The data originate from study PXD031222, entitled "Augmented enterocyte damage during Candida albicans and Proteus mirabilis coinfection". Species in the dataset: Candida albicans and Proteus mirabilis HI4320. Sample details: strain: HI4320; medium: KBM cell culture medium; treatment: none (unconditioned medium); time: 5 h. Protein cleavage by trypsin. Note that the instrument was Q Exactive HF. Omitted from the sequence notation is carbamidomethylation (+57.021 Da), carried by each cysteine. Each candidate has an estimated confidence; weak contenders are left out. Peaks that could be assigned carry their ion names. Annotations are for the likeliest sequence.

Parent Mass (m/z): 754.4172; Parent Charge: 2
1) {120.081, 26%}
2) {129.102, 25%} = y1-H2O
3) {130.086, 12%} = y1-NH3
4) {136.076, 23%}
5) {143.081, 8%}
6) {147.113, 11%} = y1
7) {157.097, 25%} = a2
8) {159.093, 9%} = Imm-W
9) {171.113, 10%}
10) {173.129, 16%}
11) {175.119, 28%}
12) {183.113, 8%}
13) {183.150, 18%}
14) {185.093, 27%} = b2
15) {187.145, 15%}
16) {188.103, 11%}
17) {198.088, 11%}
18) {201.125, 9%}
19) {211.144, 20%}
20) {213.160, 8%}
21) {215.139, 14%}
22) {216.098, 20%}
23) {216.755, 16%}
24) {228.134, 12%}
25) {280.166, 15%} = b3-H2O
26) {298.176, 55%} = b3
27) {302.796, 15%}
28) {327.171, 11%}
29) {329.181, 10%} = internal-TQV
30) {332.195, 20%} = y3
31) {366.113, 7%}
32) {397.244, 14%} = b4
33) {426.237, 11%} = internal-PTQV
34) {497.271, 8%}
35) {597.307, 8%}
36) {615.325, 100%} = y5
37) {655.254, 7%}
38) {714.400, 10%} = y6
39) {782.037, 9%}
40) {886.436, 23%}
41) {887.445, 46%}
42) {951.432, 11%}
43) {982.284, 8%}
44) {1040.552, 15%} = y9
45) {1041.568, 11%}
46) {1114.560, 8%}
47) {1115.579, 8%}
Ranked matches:
- SPIVAPTQVPWGQK, 99%
Mods: none | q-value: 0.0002 | Protein's organism: Proteus mirabilis | Termini: one end was not made by the enzyme | Order not fixed by the main ion series: S1-P2, P6-Q8, P10-W11, G12-Q13